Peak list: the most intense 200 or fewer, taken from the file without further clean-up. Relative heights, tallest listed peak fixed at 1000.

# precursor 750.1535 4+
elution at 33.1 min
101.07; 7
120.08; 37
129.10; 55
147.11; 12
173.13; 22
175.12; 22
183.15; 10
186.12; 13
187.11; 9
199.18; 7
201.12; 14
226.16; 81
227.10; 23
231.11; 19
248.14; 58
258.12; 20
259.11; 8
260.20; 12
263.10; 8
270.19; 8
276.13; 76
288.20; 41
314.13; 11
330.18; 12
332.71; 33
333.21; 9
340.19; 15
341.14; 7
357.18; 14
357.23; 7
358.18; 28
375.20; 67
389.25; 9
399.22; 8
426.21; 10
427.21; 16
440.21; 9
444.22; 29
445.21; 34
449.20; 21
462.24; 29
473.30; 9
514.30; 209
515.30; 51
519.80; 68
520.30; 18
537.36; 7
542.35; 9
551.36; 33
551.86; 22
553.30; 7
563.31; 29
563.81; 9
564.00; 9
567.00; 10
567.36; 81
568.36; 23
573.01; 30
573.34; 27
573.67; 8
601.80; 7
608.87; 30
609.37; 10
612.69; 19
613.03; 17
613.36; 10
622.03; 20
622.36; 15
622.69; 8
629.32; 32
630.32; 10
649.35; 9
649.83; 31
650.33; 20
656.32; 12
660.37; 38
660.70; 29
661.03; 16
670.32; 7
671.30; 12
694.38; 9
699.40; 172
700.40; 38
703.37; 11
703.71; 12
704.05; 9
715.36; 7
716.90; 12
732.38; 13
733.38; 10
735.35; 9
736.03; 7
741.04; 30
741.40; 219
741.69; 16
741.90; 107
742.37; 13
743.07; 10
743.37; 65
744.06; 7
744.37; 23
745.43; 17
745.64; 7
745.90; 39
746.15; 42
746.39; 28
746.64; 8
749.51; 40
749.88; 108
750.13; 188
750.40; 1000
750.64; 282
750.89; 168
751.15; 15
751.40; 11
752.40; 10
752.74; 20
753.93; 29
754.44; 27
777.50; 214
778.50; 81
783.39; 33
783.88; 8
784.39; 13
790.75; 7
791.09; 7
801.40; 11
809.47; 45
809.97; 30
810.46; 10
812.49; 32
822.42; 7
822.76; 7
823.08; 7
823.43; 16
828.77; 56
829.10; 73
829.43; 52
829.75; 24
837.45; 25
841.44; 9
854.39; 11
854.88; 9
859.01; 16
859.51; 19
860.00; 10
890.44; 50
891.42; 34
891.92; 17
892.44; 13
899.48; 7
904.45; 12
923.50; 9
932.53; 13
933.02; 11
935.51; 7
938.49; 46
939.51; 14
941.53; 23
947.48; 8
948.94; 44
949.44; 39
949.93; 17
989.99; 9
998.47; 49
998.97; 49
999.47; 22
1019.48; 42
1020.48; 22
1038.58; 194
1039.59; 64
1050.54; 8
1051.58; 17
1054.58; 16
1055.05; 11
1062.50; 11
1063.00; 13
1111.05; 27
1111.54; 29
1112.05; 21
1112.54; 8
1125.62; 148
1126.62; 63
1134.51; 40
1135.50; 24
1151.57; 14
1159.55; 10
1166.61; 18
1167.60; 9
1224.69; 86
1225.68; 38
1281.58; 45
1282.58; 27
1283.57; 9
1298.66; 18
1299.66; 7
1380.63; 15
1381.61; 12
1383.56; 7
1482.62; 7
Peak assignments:
120.08 Imm-F
173.13 a2
175.12 y1
186.12 internal GK
201.12 b2
226.16 internal PK
227.10 internal PE
263.10 internal FD
288.20 y2
332.71 b6 2+
333.21 b6 2+ M+1
340.19 internal PEL
357.23 b3
389.25 b7 2+
514.30 y4
515.30 y4 M+1
542.35 b10-H2O 2+
551.36 b10 2+
551.86 b10 2+ M+1
567.36 b5
568.36 b5 M+1
573.01 b16 3+
573.34 b16 3+ M+1
573.67 b16 3+ M+2
608.87 b11 2+
609.37 b11 2+ M+1
622.03 b17 3+
622.36 b17 3+ M+1
622.69 b17 3+ M+2
629.32 y5
656.32 internal PKVDSE
660.37 b18 3+
660.70 b18 3+ M+1
661.03 b18 3+ M+2
703.37 b19 3+
703.71 b19 3+ M+1
716.90 b13 2+
741.04 y19 3+
743.37 y6
744.37 y6 M+1
745.43 b14 2+
745.64 prec-H2O 4+
745.90 prec-NH3 4+
746.15 prec-NH3 4+ M+1
746.39 prec-NH3 4+ M+2
749.51 a7
777.50 b7
778.50 b7 M+1
783.39 y13 2+
809.47 b15 2+
809.97 b15 2+ M+1
828.77 b22 3+
829.10 b22 3+ M+1
829.43 b22 3+ M+2
859.01 b16 2+
859.51 b16 2+ M+1
890.44 y7
891.42 y15 2+
891.92 y15 2+ M+1
932.53 b17 2+
933.02 b17 2+ M+1
948.94 y16 2+
949.44 y16 2+ M+1
949.93 y16 2+ M+2
998.47 y17 2+
998.97 y17 2+ M+1
999.47 y17 2+ M+2
1019.48 y8
1020.48 y8 M+1
1054.58 b19 2+
1062.50 y18 2+
1063.00 y18 2+ M+1
1111.05 y19 2+
1111.54 y19 2+ M+1
1112.05 y19 2+ M+2
1134.51 y9
1281.58 y10
1282.58 y10 M+1
1380.63 y11
Top hit: SLRPLPLPKVDSEGKVFDEFNDPELR
Conf.: good, 90%
Also possible: n/a
Molecular formula: C135H213N35O42
Protein: Lysine--tRNA ligase (lysS, F0RBA9)
Protein positions: 135-160
Organism: Cellulophaga lytica
Neutral mass: 2996.585 Da
Order taken from the database: S1-L2, P4-L5, S12-E13, P23-E24

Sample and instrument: The study covers Cellulophaga lytica and Pseudosulfitobacter pseudonitzschiae. The sample: material: cells from agar colonies; medium: RMAR agar (1.2% agar). The protease here was trypsin. Acquired on Orbitrap Exploris 480 with HCD.